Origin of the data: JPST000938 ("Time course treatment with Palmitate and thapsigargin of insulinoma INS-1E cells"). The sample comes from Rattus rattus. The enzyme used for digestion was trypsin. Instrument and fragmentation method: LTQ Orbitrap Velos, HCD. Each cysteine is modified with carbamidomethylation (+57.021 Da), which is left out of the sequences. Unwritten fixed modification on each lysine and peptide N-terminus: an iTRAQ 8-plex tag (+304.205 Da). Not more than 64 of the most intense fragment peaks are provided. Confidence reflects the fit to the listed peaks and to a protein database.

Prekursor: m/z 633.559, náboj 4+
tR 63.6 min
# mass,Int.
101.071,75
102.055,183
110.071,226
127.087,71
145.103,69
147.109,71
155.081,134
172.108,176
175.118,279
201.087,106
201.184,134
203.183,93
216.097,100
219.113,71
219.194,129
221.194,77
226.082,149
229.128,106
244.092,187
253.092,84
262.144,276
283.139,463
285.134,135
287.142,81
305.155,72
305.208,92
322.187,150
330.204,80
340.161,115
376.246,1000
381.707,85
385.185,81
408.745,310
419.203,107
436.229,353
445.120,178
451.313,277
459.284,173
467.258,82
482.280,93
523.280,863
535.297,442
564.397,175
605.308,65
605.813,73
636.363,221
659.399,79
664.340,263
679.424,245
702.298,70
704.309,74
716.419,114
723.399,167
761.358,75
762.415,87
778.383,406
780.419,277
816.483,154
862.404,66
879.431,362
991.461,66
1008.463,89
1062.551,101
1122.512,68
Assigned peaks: 175.12 is y1 +R | 322.19 is y2 +F | 436.23 is y3 +N | 535.30 is y4 +V | 664.34 is y5 +E | 778.38 is y6 +N | 879.43 is y7 +T | 1008.46 is y8 +E | 1122.51 is y9 +N | 376.25 is b1 +A | 523.28 is b2 +M(ox) | 636.36 is b3 +L | 723.40 is b4 +S | 780.42 is b5 +G | 1062.55 is b8 +PGQ | 419.20 is y3-NH3 | 761.36 is y6-NH3 | 862.40 is y7-NH3 | 459.28 is b2-CH4SO | 659.40 is b4-CH4SO | 716.42 is b5-CH4SO | 762.42 is b5-H2O | 127.09 is internal-GP-CO | 155.08 is internal-GP | 201.09 is internal-AE | 216.10 is internal-TN | 219.11 is internal-FA | 226.08 is internal-EN-H2O | 244.09 is internal-EN | 283.14 is internal-PGQ | 340.16 is internal-GPGQ | 101.07 is immonium Q | 102.06 is immonium E | 305.21 is tag ion
Potential peptides: {"AM(ox)LSGPGQFAENETNEVNFR": "secure"}
PTMs: oxidation on M2; Molecular formula: C101[13C]7H167N30[15N]O37S; Monoisotopic mass: 2530.2065 Da; Bonds covered: 15 of 19; Precursor neutral mass: 2530.207 Da